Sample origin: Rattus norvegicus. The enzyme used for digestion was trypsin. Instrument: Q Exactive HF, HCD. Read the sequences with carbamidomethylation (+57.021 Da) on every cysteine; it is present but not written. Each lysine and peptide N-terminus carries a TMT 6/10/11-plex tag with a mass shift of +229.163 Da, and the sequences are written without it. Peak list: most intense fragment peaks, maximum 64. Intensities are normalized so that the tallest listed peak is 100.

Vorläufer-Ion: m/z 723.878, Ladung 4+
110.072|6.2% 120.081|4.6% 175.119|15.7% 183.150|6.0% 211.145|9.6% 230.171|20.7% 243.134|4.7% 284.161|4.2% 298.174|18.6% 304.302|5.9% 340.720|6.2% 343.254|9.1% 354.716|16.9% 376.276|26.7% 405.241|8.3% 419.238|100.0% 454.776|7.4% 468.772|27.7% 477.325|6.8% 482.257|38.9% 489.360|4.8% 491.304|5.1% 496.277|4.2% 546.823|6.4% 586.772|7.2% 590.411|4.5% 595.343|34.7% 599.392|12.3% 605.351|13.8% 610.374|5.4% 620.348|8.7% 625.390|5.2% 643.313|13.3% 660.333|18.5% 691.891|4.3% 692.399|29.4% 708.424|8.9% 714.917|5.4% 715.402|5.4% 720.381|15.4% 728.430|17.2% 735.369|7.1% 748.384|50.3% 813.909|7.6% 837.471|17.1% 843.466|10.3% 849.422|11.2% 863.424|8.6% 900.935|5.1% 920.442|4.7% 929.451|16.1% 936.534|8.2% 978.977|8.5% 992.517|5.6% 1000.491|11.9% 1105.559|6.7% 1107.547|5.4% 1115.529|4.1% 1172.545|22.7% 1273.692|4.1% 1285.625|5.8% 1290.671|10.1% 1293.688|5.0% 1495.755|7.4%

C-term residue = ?
Lysine, written K.

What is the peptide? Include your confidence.
DHIIEVVGSSMPLIGDHQDEDK
P(correct): 99%

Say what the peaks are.
376.276 (y1), 491.304 (y2), 620.348 (y3), 735.369 (y4), 863.424 (y5), 1000.491 (y6), 1115.529 (y7), 1172.545 (y8), 586.772 (y8++), 1285.625 (y9), 643.313 (y9++), 1495.755 (y11), 748.384 (y11++), 813.909 (y12++), 900.935 (y14++), 929.451 (y15++), 978.977 (y16++), 482.257 (b2), 595.343 (b3), 298.174 (b3++), 708.424 (b4), 354.716 (b4++), 837.471 (b5), 419.238 (b5++), 936.534 (b6), 468.772 (b6++), 546.823 (b8++), 920.442 (y15-H2O++), 183.150 (PL-CO internal), 211.145 (PL internal), 243.134 (IE internal), 496.277 (PLIGD internal), 110.072 (imm H), 230.171 (intact tag)
Probably mixed in: LFDDEPTIIR (2+), giving 175.119 (y1), 599.392 (y5), 605.351 (b3), 720.381 (b4), 728.430 (y6), 849.422 (b5), 1105.559 (y9), 1273.692 (b9)